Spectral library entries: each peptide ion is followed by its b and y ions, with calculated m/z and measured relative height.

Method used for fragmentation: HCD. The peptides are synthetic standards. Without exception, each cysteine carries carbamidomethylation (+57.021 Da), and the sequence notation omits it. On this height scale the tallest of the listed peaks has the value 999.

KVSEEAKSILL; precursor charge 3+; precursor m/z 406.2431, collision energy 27
132.1019 999 y1
245.1860 100 y2
387.2420 124 y7²⁺
430.2296 57 b8²⁺
444.2453 59 b4
486.7717 410 b9²⁺
543.3137 109 b10²⁺
573.2878 90 b5
644.3250 274 b6
772.4199 326 b7
859.4520 84 b8
972.5360 97 b9

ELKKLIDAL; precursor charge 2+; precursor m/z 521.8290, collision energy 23
132.1019 318 y1
203.1390 525 y2
243.1339 229 b2
318.1660 258 y3
400.7657 186 y7²⁺
420.7631 331 b7²⁺
431.2500 55 y4
456.2816 538 b8²⁺
457.3077 999 y8²⁺
499.3239 150 b4
544.3341 54 y5
612.4079 118 b5
672.4291 338 y6
725.4920 323 b6
800.5240 480 y7
840.5189 254 b7
911.5560 201 b8

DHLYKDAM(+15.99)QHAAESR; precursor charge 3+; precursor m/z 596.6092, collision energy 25
253.0931 626 b2
262.1510 370 y2
335.6670 38 y6²⁺
366.1772 318 b3
462.2307 66 y4
508.7325 305 y9²⁺
529.2405 65 b4
533.2678 224 y5
566.2460 183 y10²⁺
628.2798 79 b10²⁺
630.2935 185 y11²⁺
711.8251 734 y12²⁺
763.8383 502 b13²⁺
768.3672 999 y13²⁺
772.3624 53 b6

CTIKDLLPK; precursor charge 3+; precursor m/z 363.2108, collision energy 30
122.5864 15 y2²⁺
147.1128 284 y1
179.1284 10 y3²⁺
244.1656 999 y2
262.0856 122 b2
309.6494 30 b5²⁺
375.1697 33 b3
413.7735 10 y7²⁺
464.2973 27 y8²⁺
585.3607 101 y5
618.2916 134 b5
713.4556 86 y6
731.3756 91 b6